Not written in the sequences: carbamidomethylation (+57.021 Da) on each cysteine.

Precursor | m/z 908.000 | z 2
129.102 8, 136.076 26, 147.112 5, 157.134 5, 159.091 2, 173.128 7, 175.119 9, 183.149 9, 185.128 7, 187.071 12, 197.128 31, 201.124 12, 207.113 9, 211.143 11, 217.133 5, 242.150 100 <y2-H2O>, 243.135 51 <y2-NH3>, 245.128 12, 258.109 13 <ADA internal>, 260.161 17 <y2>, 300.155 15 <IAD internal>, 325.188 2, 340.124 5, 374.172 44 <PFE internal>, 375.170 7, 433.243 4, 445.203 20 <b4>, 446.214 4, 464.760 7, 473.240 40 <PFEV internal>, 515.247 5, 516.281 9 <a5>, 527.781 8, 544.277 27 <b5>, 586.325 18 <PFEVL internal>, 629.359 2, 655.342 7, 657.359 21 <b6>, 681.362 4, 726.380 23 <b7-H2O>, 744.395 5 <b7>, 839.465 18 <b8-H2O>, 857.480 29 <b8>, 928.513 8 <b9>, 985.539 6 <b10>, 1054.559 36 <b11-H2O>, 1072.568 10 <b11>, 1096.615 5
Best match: APFEVLSLAGSIADALQI
Confidence in the match: 99%
PTMs: none; Calculated monoisotopic mass: 1813.9826 Da; Cleavages seen: 9 of 17; Observed mass: 1813.985 Da

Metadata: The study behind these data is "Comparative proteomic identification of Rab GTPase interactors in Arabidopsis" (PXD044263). Sample origin: Arabidopsis thaliana. Experimental condition: strain: Col-0; material: roots; treatment: naphthyl acetic acid; dose: 5 µM; time: 3 days after treatment (17 days growth); medium: 0.3x Murashige and Skoog, 1% sucrose, liquid; extract: anti-GFP co-immunoprecipitation of crosslinked microsomes. Peptides were produced with trypsin as the protease. Instrument of acquisition: Q Exactive.